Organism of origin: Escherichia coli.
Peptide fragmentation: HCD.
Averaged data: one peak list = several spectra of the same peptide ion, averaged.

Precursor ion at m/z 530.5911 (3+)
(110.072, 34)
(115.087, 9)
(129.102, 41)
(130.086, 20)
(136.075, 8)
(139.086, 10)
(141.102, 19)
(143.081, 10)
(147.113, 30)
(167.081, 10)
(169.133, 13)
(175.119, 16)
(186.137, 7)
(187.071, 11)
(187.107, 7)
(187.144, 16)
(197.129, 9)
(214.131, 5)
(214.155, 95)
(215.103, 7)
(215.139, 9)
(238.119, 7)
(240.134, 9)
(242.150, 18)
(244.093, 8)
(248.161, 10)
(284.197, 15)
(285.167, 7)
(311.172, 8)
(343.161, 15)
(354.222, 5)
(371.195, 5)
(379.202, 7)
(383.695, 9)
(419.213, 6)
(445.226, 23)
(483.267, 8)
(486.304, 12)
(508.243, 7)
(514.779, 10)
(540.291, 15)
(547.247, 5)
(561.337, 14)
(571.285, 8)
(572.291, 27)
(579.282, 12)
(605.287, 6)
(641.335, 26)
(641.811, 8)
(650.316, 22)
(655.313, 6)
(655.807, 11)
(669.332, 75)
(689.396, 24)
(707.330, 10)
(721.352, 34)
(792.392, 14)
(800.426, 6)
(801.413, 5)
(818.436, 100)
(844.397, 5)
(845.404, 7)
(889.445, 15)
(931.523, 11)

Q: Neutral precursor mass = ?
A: Using (m/z − 1.00728) × 3, the mass is 1588.751 Da.

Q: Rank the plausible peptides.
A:
1. GRAPTGE[Dioxidation]PAAAAEMTK: confident

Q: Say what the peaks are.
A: 129.102 = y1-H2O+; 130.086 = y1-NH3+; 147.113 = y1+; 186.137 = a2+; 214.131 = b2+; 240.134 = int(PAA); 248.161 = y2+; 285.167 = b3+; 311.172 = int(PAAA); 343.161 = int(AAAE); 379.202 = y3+; 445.226 = y9++; 483.267 = b5+; 508.243 = y4+; 540.291 = b6+; 579.282 = y5+; 650.316 = y6+; 721.352 = y7+; 792.392 = y8+; 889.445 = y9+

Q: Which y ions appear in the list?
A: y1, y2, y3, y4, y5, y6, y7, y8 and y9.

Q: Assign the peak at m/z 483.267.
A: The annotation at m/z 483.267 is b5+, which stands for the first 5 residues (GRAPT), charge 1+.

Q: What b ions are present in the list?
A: b2, b3, b5 and b6.